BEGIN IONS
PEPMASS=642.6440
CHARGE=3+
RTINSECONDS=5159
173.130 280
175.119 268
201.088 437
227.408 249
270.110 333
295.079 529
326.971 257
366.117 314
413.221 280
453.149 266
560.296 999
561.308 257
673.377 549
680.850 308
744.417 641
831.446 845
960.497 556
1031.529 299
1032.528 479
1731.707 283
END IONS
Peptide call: M[+15.9949]M[+15.9949]ASISLEAESAIFHTR, 0.99
Precursor error: +4.1 ppm
Share of listed intensity explained: 75%
Bond coverage: 12 of 16
Organism: Hypsibius exemplaris
Identified fragments: 175.119 (y1), 413.221 (y3), 560.296 (y4), 673.377 (y5), 744.417 (y6), 831.446 (y7), 960.497 (y8), 1031.529 (y9), 680.850 (y12++), 295.079 (b2), 366.117 (b3), 453.149 (b4), 201.088 (int. EA)

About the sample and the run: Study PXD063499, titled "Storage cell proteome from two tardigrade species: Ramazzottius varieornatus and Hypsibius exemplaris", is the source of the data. Organisms in this study: Ramazzottius varieornatus and Hypsibius exemplaris. Experimental condition: material: storage cells; treatment: starved 48 h. Protease used: trypsin. Run on Orbitrap Exploris 480, fragmented with HCD.